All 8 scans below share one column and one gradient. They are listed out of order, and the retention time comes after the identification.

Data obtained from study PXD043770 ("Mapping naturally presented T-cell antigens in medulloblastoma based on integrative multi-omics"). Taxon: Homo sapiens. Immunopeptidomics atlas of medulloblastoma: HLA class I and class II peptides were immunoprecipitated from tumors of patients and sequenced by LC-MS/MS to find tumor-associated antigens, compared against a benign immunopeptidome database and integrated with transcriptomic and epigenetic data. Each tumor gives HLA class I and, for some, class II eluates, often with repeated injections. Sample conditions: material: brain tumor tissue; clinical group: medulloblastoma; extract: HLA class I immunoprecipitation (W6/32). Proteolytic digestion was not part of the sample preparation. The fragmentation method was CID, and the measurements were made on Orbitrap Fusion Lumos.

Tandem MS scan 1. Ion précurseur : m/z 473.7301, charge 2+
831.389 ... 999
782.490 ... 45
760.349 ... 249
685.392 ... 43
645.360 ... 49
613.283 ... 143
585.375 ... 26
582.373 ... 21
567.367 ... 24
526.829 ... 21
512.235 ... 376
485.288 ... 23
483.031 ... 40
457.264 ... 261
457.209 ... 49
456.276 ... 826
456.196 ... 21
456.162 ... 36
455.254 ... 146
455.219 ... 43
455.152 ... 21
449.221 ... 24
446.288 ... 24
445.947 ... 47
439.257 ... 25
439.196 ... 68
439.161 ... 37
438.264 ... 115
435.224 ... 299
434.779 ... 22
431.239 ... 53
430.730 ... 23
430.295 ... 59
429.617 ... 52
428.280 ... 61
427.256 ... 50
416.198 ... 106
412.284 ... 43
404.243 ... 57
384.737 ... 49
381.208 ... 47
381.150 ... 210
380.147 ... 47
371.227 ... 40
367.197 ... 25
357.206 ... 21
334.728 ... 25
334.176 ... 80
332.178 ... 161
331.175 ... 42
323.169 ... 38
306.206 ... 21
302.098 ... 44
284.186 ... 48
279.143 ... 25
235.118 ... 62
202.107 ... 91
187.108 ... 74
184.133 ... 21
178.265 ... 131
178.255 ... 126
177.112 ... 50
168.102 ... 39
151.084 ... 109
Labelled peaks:
| m/z | ion |
|---|---|
| 187.108 | y2 |
| 334.176 | y3 |
| 435.224 | y4 |
| 645.360 | y6 |
| 302.098 | b3 |
| 512.235 | b5 |
| 613.283 | b6 |
| 760.349 | b7 |
| 831.389 | b8 |
Peptide candidates: {"GEDPITFAP": "confident, 99%"}
tR = 66.2 min

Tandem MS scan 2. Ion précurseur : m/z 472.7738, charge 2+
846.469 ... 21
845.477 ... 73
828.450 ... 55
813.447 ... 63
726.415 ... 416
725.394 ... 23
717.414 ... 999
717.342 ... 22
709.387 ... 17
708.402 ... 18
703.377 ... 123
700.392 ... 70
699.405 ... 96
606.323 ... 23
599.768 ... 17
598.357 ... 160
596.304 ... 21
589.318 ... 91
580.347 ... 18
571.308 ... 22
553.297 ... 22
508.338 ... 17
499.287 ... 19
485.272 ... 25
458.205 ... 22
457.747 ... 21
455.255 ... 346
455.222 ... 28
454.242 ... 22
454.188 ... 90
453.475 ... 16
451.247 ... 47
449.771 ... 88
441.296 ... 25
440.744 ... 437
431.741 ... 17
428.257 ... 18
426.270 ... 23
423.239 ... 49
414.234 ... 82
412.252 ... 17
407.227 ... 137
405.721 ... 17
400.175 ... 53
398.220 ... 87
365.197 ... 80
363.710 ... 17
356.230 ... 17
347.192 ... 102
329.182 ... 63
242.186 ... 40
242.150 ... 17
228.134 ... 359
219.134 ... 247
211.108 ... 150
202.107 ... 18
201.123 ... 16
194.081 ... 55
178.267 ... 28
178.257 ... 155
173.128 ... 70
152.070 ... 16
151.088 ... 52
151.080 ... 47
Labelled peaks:
| m/z | ion |
|---|---|
| 219.134 | y2 |
| 347.192 | y3 |
| 589.318 | y5 |
| 717.414 | y6 |
| 845.477 | y7 |
| 423.239 | y7++ |
| 228.134 | b2 |
| 356.230 | b3 |
| 485.272 | b4 |
| 598.357 | b5 |
| 726.415 | b6 |
| 363.710 | b6++ |
| 813.447 | b7 |
| 407.227 | b7++ |
| 201.123 | y2-H2O |
| 329.182 | y3-H2O |
| 571.308 | y5-H2O |
| 699.405 | y6-H2O |
| 700.392 | y6-NH3 |
| 828.450 | y7-NH3 |
| 414.234 | y7-H2O++ |
| 211.108 | b2-NH3 |
| 580.347 | b5-H2O |
| 708.402 | b6-H2O |
| 709.387 | b6-NH3 |
| 398.220 | b7-H2O++ |
| 242.150 | int LQ |
| 499.287 | int QKEL |
Peptide candidates: {"VQKELQSI": "confident, 99%"}
tR = 35.2 min

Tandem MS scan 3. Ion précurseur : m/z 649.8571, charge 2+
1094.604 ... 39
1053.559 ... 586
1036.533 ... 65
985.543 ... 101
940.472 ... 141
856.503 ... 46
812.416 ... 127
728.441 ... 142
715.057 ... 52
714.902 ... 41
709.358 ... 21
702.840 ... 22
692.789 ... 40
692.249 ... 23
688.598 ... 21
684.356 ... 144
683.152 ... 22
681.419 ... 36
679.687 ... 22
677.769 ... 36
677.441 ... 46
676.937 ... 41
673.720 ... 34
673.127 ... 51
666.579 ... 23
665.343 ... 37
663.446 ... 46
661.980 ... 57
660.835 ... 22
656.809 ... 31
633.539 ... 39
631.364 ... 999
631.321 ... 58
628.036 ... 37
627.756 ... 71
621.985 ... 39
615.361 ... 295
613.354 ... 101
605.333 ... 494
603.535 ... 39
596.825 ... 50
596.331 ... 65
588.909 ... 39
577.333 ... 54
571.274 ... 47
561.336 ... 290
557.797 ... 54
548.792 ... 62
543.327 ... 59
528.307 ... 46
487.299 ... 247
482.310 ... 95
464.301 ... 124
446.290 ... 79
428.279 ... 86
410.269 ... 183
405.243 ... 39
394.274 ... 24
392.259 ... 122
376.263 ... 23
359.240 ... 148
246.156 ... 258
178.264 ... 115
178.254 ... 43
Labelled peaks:
| m/z | ion |
|---|---|
| 246.156 | y2 |
| 359.240 | y3 |
| 487.299 | y4 |
| 615.361 | y5 |
| 728.441 | y6 |
| 856.503 | y7 |
| 985.543 | y8 |
| 557.797 | y9++ |
| 571.274 | b5 |
| 684.356 | b6 |
| 812.416 | b7 |
| 940.472 | b8 |
| 1053.559 | b9 |
| 605.333 | b10++ |
| 548.792 | y9-H2O++ |
| 1036.533 | b9-NH3 |
| 596.331 | b10-H2O++ |
| 596.825 | b10-NH3++ |
Peptide candidates: {"ALEEQLQQIRA": "confident, 99%"}
tR = 55.1 min

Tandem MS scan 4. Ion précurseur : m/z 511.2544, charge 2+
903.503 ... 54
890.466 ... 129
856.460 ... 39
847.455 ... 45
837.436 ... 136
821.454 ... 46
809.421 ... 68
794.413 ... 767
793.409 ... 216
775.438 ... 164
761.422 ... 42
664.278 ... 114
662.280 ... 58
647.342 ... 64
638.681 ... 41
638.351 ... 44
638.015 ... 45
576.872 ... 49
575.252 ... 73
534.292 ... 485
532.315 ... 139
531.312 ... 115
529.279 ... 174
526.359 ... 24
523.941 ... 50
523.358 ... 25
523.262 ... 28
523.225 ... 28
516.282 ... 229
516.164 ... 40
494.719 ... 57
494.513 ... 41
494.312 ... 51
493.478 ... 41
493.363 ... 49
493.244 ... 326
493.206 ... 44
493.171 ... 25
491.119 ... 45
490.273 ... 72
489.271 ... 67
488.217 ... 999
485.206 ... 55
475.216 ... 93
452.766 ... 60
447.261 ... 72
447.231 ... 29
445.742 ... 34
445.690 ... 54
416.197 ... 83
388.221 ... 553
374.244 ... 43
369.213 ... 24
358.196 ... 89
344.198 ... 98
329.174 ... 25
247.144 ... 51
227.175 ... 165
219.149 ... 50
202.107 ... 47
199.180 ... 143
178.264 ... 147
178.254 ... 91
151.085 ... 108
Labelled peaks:
| m/z | ion |
|---|---|
| 488.217 | y4 |
| 575.252 | y5 |
| 662.280 | y6 |
| 447.261 | b4 |
| 534.292 | b5 |
| 856.460 | b8 |
| 516.282 | b5-H2O |
Peptide candidates: {"VLFSSPPQM[Oxidation]": "confident, 99%"}
Another precursor seems to contribute: ILFDPKTSV, charge 2, m/z 510.29; its peaks: b2 227.175, b3 374.244, b4 489.271, y5 531.312, y7 793.409
tR = 58.9 min

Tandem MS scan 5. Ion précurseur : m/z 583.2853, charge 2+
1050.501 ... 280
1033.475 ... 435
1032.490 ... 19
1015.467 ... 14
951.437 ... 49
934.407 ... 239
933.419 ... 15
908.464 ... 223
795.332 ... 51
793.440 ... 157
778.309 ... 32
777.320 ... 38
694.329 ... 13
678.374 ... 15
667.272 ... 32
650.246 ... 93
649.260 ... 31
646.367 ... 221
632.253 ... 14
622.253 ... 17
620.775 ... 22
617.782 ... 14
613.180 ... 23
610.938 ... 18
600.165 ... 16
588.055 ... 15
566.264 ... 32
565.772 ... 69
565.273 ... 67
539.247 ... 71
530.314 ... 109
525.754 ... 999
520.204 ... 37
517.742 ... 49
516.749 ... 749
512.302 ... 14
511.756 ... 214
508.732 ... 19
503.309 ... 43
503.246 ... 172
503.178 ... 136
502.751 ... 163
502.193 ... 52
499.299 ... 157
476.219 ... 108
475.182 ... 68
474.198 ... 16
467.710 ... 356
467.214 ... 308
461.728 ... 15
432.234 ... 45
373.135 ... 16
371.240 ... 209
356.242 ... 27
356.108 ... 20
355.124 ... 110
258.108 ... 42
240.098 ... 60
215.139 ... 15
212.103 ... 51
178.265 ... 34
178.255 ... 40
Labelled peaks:
| m/z | ion |
|---|---|
| 215.139 | y2 |
| 371.240 | y3 |
| 499.299 | y4 |
| 646.367 | y5 |
| 793.440 | y6 |
| 908.464 | y7 |
| 258.108 | b2 |
| 373.135 | b3 |
| 520.204 | b4 |
| 667.272 | b5 |
| 795.332 | b6 |
| 951.437 | b7 |
| 476.219 | b7++ |
| 1050.501 | b8 |
| 525.754 | b8++ |
| 240.098 | b2-H2O |
| 355.124 | b3-H2O |
| 356.108 | b3-NH3 |
| 502.193 | b4-H2O |
| 503.178 | b4-NH3 |
| 649.260 | b5-H2O |
| 650.246 | b5-NH3 |
| 777.320 | b6-H2O |
| 778.309 | b6-NH3 |
| 933.419 | b7-H2O |
| 934.407 | b7-NH3 |
| 467.214 | b7-H2O++ |
| 467.710 | b7-NH3++ |
| 1032.490 | b8-H2O |
| 1033.475 | b8-NH3 |
| 516.749 | b8-H2O++ |
| 432.234 | int FQR |
Peptide candidates: {"QEDFFQRVP": "confident, 99%"}
tR = 58.9 min

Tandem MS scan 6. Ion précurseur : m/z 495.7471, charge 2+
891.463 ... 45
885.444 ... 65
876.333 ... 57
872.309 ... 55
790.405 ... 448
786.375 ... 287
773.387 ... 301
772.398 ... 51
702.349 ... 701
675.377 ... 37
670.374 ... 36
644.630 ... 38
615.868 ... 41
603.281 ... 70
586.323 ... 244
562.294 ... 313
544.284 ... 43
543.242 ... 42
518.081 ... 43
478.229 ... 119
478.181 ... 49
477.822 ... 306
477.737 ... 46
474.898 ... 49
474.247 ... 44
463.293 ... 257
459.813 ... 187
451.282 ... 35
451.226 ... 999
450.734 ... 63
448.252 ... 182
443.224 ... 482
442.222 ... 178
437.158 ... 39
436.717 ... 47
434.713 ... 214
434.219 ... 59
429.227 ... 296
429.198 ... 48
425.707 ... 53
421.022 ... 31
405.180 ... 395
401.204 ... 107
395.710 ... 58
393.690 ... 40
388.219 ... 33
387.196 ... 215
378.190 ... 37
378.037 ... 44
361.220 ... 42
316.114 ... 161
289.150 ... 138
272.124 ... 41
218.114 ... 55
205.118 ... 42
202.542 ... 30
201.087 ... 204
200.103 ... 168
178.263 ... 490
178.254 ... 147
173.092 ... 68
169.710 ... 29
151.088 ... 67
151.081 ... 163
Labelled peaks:
| m/z | ion |
|---|---|
| 205.118 | y2 |
| 361.220 | y3 |
| 448.252 | y4 |
| 562.294 | y5 |
| 675.377 | y6 |
| 790.405 | y7 |
| 395.710 | y7++ |
| 201.087 | b2 |
| 316.114 | b3 |
| 429.198 | b4 |
| 543.242 | b5 |
| 786.375 | b7 |
| 393.690 | b7++ |
| 885.444 | b8 |
| 443.224 | b8++ |
| 544.284 | y5-H2O |
| 772.398 | y7-H2O |
| 773.387 | y7-NH3 |
| 387.196 | y7-NH3++ |
| 451.226 | y8-H2O++ |
| 434.219 | b8-H2O++ |
| 434.713 | b8-NH3++ |
| 173.092 | a2 |
| 401.204 | a4 |
Peptide candidates: {"AEDLNSRVS": "confident, 99%"}
Another precursor seems to contribute: KEM[Oxidation]PTVAQA, charge 2, m/z 495.75; its peaks: y2 218.114, y3 289.150, y4 388.219, b3 405.180, y6 586.323, b5 603.281, b6 702.349
tR = 25.0 min

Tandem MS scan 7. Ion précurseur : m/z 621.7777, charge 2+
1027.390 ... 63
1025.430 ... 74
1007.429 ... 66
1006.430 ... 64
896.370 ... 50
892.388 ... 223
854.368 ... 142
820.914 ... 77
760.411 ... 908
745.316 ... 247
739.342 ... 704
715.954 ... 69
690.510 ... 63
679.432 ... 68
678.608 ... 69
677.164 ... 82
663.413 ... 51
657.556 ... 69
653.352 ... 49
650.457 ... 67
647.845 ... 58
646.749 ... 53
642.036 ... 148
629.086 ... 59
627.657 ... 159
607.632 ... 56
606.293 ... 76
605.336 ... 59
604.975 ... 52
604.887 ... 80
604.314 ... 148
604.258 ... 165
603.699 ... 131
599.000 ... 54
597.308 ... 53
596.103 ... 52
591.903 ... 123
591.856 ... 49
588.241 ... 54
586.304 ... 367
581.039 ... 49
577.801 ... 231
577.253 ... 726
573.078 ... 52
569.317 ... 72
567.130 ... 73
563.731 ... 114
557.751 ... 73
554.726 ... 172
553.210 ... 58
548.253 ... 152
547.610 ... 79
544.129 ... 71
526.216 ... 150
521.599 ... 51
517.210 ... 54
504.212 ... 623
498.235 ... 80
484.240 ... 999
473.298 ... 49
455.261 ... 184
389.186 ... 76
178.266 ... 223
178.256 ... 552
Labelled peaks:
| m/z | ion |
|---|---|
| 498.235 | y4 |
| 739.342 | y7 |
| 854.368 | y8 |
| 389.186 | b3 |
| 504.212 | b4 |
| 745.316 | b7 |
| 892.388 | b8 |
| 1006.430 | b9 |
| 1007.429 | b9 iso1 |
Peptide candidates: {"M[Oxidation]LQDPGSFNFA": "confident, 99%"}
tR = 70.4 min

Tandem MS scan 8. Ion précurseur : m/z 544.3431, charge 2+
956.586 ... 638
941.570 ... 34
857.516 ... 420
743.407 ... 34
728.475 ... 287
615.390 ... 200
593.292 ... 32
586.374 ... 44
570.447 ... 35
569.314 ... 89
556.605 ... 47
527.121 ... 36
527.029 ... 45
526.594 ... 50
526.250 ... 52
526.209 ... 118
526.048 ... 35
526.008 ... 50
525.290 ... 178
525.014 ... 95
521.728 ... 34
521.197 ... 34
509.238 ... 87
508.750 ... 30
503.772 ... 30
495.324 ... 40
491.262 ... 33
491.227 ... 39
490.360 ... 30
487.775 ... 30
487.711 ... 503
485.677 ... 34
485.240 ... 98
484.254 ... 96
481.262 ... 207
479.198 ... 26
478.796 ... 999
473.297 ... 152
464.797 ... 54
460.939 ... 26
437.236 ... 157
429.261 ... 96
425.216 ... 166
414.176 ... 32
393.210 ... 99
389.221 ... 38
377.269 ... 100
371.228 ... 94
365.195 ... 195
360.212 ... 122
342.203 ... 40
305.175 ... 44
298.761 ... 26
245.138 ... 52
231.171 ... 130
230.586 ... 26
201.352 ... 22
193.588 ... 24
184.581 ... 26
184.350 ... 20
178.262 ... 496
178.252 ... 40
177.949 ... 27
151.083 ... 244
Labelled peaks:
| m/z | ion |
|---|---|
| 231.171 | y2 |
| 360.212 | y3 |
| 473.297 | y4 |
| 389.221 | b3 |
| 615.390 | b5 |
| 728.475 | b6 |
| 857.516 | b7 |
| 429.261 | b7++ |
| 956.586 | b8 |
| 478.796 | b8++ |
| 342.203 | y3-H2O |
| 941.570 | y8-H2O |
Peptide candidates: {"KLM[Oxidation]LLLEVI": "confident, 99%"}
tR = 85.9 min